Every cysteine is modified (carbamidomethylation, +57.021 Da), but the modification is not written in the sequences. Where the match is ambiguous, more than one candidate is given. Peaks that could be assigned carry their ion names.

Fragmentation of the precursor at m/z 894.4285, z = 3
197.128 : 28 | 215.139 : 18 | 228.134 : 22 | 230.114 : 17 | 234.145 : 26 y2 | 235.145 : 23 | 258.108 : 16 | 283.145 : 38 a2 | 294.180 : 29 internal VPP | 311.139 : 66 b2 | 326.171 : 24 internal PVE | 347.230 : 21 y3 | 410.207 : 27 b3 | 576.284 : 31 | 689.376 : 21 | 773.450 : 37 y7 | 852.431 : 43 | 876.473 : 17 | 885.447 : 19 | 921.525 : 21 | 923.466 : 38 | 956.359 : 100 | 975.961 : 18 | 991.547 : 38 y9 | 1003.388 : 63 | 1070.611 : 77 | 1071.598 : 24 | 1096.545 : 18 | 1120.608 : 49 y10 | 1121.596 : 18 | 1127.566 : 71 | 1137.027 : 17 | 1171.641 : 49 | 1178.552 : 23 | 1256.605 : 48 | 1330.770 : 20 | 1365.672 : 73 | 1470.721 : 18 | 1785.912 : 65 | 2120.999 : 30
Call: FYVPPNTGDDGSDPVEAFAQNILSK (90%)
Mods: none
Molecular formula: C120H177N29O41
Calculated mass: 2680.2657 Da
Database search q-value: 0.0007
Protein's organism: Danio rerio
Neutral mass: 2680.264 Da
Residues the ladder does not order: F1-Y2, P4-V15, A17-F18, A19-I22, S24-K25

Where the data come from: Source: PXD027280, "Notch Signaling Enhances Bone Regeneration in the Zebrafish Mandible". The sample comes from Danio rerio. Sample conditions: material: regenerating mandible tissue. Proteolysis was carried out with trypsin. What were the spectra measured on? Q Exactive HF. Fragments with a clear isotope pattern were recalculated as singly charged ions.